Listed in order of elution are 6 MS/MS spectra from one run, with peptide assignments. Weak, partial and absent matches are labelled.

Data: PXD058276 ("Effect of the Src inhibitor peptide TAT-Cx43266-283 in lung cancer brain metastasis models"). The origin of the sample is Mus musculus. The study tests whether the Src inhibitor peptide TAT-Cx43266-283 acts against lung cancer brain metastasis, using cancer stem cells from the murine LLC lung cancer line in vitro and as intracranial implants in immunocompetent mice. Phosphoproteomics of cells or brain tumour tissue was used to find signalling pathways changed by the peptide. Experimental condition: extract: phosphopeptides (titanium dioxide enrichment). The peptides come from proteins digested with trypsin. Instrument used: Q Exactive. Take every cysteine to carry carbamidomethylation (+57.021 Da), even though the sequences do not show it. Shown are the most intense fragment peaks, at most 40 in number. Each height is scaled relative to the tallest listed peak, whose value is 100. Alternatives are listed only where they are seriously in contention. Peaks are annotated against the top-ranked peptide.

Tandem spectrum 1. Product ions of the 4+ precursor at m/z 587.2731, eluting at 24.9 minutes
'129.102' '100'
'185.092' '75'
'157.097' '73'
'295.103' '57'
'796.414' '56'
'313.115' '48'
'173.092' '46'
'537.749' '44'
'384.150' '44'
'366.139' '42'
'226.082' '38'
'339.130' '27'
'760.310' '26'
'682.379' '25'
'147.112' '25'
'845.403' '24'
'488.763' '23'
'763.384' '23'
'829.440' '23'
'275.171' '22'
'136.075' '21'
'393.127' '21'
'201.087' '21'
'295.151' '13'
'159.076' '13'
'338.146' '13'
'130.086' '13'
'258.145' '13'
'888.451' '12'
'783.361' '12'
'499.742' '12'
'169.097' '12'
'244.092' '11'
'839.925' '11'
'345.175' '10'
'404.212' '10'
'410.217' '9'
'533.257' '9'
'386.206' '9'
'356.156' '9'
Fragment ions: 147.112 = y1 +K, 275.171 = y2 +Q, 404.212 = y3 +E, 533.257 = y4 +E, 829.440 = y7 +PAK, 845.403 = y15 2+, 244.092 = b2 +EN, 129.102 = y1-H2O, 130.086 = y1-NH3, 258.145 = y2-NH3, 386.206 = y3-H2O, 796.414 = y15-H3PO4 2+, 839.925 = y16-H3PO4 2+, 888.451 = y17-H3PO4 2+, 226.082 = b2-H2O, 313.115 = b3-H2O, 384.150 = b4-H2O
Best hit: ENSAAPSPGRPQSAS(ph)PAKEEQK
Probability correct: 0.70
Not ruled out: ENSAAPSPGRPQS(ph)ASPAKEEQK 0.20
Protein match: Paralemmin-1 (Palm, Q9Z0P4); Residues: 110-131; Protein's organism: Mus musculus

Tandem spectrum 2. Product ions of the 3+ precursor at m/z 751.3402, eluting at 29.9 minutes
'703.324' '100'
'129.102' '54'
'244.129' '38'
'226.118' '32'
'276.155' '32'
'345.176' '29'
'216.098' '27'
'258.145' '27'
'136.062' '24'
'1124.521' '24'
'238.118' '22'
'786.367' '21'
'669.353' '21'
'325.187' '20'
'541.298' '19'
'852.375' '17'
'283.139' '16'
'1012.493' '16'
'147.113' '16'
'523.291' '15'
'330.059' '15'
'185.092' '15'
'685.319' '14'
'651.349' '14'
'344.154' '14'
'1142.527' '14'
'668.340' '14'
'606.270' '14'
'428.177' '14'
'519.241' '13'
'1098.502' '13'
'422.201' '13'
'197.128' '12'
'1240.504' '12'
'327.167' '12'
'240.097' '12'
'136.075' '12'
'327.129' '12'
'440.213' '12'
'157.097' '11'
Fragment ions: 147.113 = y1 +K, 276.155 = y2 +E, 519.241 = y5 +GAD, 606.270 = y6 +S, 703.324 = y7 +P, 1240.504 = y12, 244.129 = b2 +DK, 345.176 = b3 +T, 541.298 = b5 +PV, 669.353 = b6 +Q, 129.102 = y1-H2O, 258.145 = y2-H2O, 685.319 = y7-H2O, 786.367 = y8-H3PO4, 1142.527 = y12-H3PO4, 226.118 = b2-H2O, 327.167 = b3-H2O, 523.291 = b5-H2O, 651.349 = b6-H2O, 157.097 = internal-PS-CO, 185.092 = internal-PS, 197.128 = internal-PV, 216.098 = internal-QS, 325.187 = internal-PVQ, 344.154 = internal-QSQ, 428.177 = internal-PSGAD, 668.340 = internal-PVQSQQ
Best hit: DKTPVQSQQPSATT(ph)PSGADEK
Probability correct: 0.85
Not ruled out: DKTPVQSQQPSAT(ph)TPSGADEK 0.10; DKTPVQSQQPS(ph)ATTPSGADEK 0.05
Monoisotopic mass: 2251.0006 Da; Precursor error: -0.8 ppm; Protein match: 26S proteasome non-ATPase regulatory subunit 2 (Psmd2, Q8VDM4); Residues: 7-27; Protein's organism: Mus musculus

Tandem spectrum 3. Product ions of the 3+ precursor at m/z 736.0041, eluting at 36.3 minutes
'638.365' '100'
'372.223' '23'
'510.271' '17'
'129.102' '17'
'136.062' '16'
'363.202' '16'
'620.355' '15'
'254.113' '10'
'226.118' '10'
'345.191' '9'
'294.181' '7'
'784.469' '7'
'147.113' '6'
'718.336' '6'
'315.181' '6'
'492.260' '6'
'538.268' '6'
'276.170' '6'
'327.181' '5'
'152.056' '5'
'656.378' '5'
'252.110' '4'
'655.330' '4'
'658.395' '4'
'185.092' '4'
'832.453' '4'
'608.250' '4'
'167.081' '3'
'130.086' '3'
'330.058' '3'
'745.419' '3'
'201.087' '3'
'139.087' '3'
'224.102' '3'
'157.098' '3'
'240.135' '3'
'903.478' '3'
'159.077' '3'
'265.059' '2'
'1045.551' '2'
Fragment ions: 147.113 = y1 +K, 372.223 = y3 +PQ, 265.059 = b2 +S(ph)P, 129.102 = y1-H2O, 130.086 = y1-NH3, 167.081 = b2-H3PO4, 254.113 = b3-H3PO4
Best hit: S(ph)PSESAEETHTLEEKVPQK
Probability correct: 0.40
Not ruled out: SPS(ph)ESAEETHTLEEKVPQK 0.10; another sequence or form 0.50

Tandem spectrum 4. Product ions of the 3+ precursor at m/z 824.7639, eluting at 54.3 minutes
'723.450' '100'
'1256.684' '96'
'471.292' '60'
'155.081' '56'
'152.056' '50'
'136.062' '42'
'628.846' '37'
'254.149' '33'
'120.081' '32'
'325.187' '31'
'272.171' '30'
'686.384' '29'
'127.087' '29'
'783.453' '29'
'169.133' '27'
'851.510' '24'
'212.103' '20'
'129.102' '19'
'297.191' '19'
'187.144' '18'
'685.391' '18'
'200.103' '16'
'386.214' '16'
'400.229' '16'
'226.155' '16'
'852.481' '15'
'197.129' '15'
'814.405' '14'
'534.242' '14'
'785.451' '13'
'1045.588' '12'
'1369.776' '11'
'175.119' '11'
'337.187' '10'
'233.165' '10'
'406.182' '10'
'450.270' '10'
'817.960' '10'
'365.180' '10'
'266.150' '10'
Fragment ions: 175.119 = y1 +R, 272.171 = y2 +P, 400.229 = y3 +Q, 723.450 = y6 +PLL, 851.510 = y7 +Q, 1045.588 = y9 +GH, 1256.684 = y11 +PN, 628.846 = y11 2+, 1369.776 = y12 +L, 685.391 = y12 2+, 783.453 = y14 2+ +PV, 155.081 = b2 +GP, 254.149 = b3 +V, 325.187 = b4 +A, 817.960 = y15-H3PO4 2+, 127.087 = a2, 226.155 = a3, 297.191 = a4, 169.133 = internal-PV-CO, 197.129 = internal-PV, 200.103 = internal-AQ, 212.103 = internal-PN, 406.182 = internal-PNGH, 534.242 = internal-PNGHQ
Best hit: GPVAQLSSS(ph)PVLPNGHQPLLQPR
Probability correct: 0.95
Monoisotopic mass: 2471.2686 Da; Precursor error: +0.5 ppm; Protein match: WASH complex subunit 2 (Washc2, Q6PGL7); Residues: 1059-1081; Protein's organism: Mus musculus

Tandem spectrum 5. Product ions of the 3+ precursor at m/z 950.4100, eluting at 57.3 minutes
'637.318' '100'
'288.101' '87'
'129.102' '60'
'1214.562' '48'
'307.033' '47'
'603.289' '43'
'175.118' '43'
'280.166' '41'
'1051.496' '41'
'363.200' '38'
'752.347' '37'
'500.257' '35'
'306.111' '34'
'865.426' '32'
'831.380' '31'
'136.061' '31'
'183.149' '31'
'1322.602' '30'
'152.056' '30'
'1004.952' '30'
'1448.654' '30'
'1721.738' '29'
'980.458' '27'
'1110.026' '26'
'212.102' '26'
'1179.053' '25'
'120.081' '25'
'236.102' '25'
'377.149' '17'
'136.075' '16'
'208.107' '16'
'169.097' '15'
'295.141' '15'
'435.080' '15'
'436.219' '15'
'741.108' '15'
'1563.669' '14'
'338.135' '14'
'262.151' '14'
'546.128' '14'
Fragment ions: 175.118 = y1 +R, 262.151 = y2 +S, 363.200 = y3 +T, 500.257 = y4 +H, 637.318 = y5 +H, 752.347 = y6 +D, 865.426 = y7 +I, 980.458 = y8 +D, 1051.496 = y9 +A, 1214.562 = y10 +Y, 1448.654 = y12 +SF, 1563.669 = y13 +D, 1721.738 = y15 +SA, 1004.952 = y18 2+ +SSI, 1110.026 = y20 2+ +PI, 306.111 = b3 +SSM, 377.149 = b4 +A, 288.101 = b3-H2O, 120.081 = imm. F, 136.075 = imm. Y
Best hit: SSMASS(ph)PISSISADSFYADIDHHTSR
Probability correct: 0.90
Not ruled out: SSMAS(ph)SPISSISADSFYADIDHHTSR 0.10
Monoisotopic mass: 2848.2011 Da; Precursor error: +2.5 ppm; Protein match: Protein piccolo (Pclo, Q9QYX7); Residues: 3947-3972; Protein's organism: Mus musculus

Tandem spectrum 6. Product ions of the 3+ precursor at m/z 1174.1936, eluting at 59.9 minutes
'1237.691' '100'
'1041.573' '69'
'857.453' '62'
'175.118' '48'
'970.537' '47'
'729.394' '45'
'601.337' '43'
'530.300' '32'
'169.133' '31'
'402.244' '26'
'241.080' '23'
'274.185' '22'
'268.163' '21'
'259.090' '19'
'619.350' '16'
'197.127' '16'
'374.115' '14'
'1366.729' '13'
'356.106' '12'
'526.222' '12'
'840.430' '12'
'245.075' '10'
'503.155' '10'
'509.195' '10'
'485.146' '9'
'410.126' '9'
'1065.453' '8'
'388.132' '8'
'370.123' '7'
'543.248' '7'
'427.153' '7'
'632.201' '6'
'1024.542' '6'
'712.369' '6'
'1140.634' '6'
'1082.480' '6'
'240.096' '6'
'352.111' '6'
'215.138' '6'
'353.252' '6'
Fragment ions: 175.118 = y1 +R, 274.185 = y2 +V, 402.244 = y3 +Q, 530.300 = y4 +Q, 601.337 = y5 +A, 729.394 = y6 +Q, 857.453 = y7 +Q, 970.537 = y8 +L, 1041.573 = y9 +A, 1140.634 = y10 +V, 1237.691 = y11 +P, 619.350 = y11 2+, 1366.729 = y12 +E, 543.248 = b6, 712.369 = y6-NH3, 840.430 = y7-NH3, 1024.542 = y9-NH3, 427.153 = b5-NH3, 526.222 = b6-NH3, 1082.480 = b12-H3PO4, 169.133 = internal-PV-CO, 197.127 = internal-PV, 215.138 = internal-LT, 241.080 = internal-EE-H2O, 245.075 = internal-ED, 259.090 = internal-EE, 268.163 = internal-PVA, 356.106 = internal-EED-H2O, 370.123 = internal-EEE-H2O, 374.115 = internal-EED, 388.132 = internal-EEE, 503.155 = internal-EEDE
Best hit: GNNSAVGS(ph)NADLTIEEDEEEEPVALQQAQQVR
Probability correct: 0.75
Not ruled out: GNNSAVGSNADLT(ph)IEEDEEEEPVALQQAQQVR 0.10; another sequence or form 0.15
Protein match: Caveolae-associated protein 2 (Cavin2, Q63918); Residues: 356-387; Protein's organism: Mus musculus